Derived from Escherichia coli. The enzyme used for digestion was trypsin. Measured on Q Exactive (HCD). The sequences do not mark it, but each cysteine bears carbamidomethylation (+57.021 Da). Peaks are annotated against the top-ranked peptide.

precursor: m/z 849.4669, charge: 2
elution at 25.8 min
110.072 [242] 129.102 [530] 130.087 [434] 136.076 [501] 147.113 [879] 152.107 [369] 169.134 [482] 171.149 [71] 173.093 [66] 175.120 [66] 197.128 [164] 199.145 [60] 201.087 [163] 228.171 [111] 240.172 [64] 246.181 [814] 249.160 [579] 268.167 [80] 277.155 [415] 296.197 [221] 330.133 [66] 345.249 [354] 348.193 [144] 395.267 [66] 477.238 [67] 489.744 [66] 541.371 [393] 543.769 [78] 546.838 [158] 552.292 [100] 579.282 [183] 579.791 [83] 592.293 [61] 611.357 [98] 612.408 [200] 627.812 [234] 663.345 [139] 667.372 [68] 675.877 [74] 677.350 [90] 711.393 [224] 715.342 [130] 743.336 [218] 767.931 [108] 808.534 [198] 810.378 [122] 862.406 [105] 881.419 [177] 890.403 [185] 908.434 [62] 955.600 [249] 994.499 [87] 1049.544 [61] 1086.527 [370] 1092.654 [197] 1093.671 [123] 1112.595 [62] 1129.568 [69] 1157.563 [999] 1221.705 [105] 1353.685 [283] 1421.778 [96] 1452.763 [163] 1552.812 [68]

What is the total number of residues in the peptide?
It contains 14 residues.

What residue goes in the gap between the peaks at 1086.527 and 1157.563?
They sit 71.036 apart, and that matches alanine (A) (residue mass 71.037).

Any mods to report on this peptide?
Yes, as follows: crotonylation on K8.

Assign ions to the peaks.
y1 +K at 147.113, y2 +V at 246.181, y3 +V at 345.249, y5 +PV at 541.371, y6 +A at 612.408, y7 +K[Crotonyl] at 808.534, y8 +F at 955.600, y9 +H at 1092.654, y9++ at 546.838, y10 +E at 1221.705, y10++ at 611.357, y11++ +E at 675.877, y12 +A at 1421.778, y12++ at 711.393, y13++ +L at 767.931, b2 +YL at 277.155, b3 +A at 348.193, b4 +E at 477.238, b6 +EH at 743.336, b7 +F at 890.403, b8 +K[Crotonyl] at 1086.527, b8++ at 543.769, b9 +A at 1157.563, b9++ at 579.282, b10++ +P at 627.812, b11 +V at 1353.685, b11++ at 677.350, b12 +V at 1452.763, y1-H2O at 129.102, y1-NH3 at 130.087, y2-H2O at 228.171, a2 at 249.160, a6 at 715.342, a7 at 862.406, a9 at 1129.568, PV-CO internal at 169.134, VV-CO internal at 171.149, AE-CO internal at 173.093, PV internal at 197.128, VV internal at 199.145, AE internal at 201.087, K[Crotonyl]A-CO internal at 240.172, K[Crotonyl]A internal at 268.167, PVV internal at 296.197, AEE internal at 330.133, PVVV internal at 395.267, HFK[Crotonyl]A internal at 552.292, imm(H) at 110.072, imm(Y) at 136.076

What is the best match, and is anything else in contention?
YLAEEHFK[Crotonyl]APVVVK
ID confidence: confident, 99%

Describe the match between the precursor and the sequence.
Computed m/z 849.4667, giving +0.2 ppm error.

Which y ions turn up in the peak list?
y1, y2, y3, y5, y6, y7, y8, y9, y10, y11, y12 and y13.

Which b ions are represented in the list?
b2, b3, b4, b6, b7, b8, b9, b10, b11 and b12.

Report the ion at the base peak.
m/z 1157.563 is identified as b9, representing the first 9 residues (YLAEEHFKA), charge 1+.